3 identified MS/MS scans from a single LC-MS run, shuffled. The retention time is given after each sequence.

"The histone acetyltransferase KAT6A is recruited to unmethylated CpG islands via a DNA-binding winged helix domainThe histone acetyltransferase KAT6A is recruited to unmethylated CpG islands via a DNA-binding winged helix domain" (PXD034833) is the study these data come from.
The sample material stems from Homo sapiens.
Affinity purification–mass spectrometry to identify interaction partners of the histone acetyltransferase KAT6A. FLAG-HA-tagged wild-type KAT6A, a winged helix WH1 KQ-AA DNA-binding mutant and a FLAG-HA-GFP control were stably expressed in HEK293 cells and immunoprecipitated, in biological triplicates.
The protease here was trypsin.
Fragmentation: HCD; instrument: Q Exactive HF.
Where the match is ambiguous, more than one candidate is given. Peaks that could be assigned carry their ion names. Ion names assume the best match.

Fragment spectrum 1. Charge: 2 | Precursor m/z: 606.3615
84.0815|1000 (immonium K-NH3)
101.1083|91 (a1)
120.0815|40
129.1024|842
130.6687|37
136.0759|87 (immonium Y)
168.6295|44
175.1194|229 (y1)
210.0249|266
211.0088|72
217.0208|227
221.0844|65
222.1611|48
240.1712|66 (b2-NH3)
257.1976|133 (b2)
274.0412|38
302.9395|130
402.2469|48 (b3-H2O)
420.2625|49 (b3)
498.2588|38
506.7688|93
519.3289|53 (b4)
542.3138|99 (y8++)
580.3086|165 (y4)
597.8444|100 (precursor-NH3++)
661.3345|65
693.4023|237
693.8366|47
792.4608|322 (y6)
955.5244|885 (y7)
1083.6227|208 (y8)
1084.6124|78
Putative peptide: KKYVIYIER (confidence 99%)
Eluted at 39.3 min

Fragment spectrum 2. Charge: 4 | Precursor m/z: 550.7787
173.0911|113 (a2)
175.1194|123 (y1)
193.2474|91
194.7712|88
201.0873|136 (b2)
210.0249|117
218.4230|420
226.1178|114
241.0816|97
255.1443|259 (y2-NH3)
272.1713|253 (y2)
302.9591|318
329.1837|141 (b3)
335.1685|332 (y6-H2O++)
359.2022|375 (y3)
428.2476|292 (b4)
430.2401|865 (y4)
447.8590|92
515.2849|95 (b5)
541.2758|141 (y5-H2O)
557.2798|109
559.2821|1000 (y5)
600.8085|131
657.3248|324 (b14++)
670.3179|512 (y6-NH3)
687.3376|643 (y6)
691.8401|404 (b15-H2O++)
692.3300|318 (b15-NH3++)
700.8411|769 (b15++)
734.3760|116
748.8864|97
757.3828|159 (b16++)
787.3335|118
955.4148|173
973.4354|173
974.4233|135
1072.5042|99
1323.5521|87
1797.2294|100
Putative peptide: AEKVSVDAGRGGGESLQEASPR (confidence 99%)
Eluted at 40.4 min

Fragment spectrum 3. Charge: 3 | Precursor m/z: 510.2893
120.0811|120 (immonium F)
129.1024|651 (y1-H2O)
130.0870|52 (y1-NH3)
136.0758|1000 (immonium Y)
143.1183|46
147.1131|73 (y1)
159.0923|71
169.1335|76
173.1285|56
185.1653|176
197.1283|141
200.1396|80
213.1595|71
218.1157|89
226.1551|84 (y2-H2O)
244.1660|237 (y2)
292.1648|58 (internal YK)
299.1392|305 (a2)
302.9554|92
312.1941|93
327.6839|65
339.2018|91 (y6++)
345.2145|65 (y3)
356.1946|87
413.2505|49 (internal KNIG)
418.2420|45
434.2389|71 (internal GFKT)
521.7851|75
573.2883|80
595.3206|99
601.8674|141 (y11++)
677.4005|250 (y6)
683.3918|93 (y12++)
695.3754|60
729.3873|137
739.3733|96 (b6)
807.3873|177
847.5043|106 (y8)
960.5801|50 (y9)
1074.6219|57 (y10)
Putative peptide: YYKNIGLGFKTPK (confidence 99%)
Eluted at 47.1 min